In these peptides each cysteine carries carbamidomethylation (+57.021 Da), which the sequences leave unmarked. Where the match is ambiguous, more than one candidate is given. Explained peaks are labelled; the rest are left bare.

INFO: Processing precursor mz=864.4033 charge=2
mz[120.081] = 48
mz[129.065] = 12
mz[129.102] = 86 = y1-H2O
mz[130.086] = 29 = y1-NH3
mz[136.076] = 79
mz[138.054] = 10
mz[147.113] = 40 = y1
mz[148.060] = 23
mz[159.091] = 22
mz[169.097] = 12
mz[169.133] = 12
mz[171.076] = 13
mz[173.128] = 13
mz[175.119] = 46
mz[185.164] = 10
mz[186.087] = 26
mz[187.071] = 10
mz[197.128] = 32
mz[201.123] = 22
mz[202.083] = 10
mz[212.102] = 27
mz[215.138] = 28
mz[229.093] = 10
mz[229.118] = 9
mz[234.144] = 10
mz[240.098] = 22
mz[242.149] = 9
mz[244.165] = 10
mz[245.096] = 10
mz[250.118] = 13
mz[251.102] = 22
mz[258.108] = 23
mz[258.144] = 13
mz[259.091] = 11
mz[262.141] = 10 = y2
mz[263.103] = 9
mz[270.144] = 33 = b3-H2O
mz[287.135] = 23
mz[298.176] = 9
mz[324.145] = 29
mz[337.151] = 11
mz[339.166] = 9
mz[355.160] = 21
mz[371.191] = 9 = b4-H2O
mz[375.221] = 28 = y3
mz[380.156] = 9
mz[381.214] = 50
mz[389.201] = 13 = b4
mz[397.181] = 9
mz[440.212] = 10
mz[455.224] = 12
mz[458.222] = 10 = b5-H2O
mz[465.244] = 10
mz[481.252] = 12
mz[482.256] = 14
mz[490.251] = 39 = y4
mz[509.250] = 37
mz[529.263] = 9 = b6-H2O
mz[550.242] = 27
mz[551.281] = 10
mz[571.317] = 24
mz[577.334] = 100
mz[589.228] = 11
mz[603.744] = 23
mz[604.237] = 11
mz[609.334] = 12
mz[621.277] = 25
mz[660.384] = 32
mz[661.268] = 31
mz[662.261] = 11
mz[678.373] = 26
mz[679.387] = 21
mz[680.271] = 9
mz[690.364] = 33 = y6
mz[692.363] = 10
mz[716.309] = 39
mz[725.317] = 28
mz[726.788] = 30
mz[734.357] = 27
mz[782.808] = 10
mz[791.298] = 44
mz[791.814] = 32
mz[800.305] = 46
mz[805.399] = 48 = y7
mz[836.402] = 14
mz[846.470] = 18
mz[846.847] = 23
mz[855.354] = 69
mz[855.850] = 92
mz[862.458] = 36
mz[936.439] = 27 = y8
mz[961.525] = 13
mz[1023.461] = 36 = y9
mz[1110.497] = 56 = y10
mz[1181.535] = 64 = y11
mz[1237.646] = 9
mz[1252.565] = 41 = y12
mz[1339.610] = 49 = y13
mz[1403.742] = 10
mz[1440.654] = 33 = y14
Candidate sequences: {"SSITSAASSMDSLDIDK": "confident, 99%"}
PTMs: none | Theoretical neutral mass: 1726.7931 Da | Precursor mass error: -0.6 ppm | Matched intensity: 28% | From protein: Ras association (RalGDS/AF-6) and pleckstrin homology domains 1 (Raph1, F2Z3U3) | Organism: Mus musculus | Precursor neutral mass: 1726.792 Da

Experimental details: The sample originates from Mus musculus. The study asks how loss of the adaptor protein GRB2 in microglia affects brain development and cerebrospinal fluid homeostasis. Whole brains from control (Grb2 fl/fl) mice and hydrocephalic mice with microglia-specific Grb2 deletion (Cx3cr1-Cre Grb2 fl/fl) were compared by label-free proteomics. Sample details: material: whole brain; genotype: microglia-specific Grb2 knockout (Cx3cr1-Cre Grb2 fl/fl); health: hydrocephalus. Digestion enzyme: trypsin. The peptide ions were fragmented by HCD; the mass spectrometer was Q Exactive Plus.